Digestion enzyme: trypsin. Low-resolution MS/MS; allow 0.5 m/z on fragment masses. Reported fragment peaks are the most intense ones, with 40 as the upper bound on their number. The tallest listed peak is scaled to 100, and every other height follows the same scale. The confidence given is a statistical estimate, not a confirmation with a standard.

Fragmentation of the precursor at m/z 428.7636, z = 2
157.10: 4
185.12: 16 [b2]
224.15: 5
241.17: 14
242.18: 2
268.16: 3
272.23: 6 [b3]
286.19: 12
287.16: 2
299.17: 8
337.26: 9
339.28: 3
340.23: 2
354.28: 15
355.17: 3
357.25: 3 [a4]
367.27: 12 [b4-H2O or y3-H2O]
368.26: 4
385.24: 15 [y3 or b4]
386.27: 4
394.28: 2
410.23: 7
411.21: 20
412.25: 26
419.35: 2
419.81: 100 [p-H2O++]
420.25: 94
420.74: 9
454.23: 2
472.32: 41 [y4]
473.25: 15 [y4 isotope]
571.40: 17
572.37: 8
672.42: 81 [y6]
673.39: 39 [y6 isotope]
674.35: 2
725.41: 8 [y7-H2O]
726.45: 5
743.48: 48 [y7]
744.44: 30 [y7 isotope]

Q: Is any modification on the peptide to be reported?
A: No modification to report.

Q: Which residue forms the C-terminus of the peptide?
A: Residue: arginine (R).

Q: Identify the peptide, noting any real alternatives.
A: LASLSPLR
ID confidence: firm, 98%

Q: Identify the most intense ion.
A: m/z 419.81 is assigned as p-H2O++, that is, the whole peptide after loss of water.

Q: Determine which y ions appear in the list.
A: y4, y6 and y7.

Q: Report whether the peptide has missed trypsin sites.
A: Missed sites: 0.

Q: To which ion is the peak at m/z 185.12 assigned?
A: Peak at m/z 185.12, assigned b2: the first 2 residues (LA), charge 1+.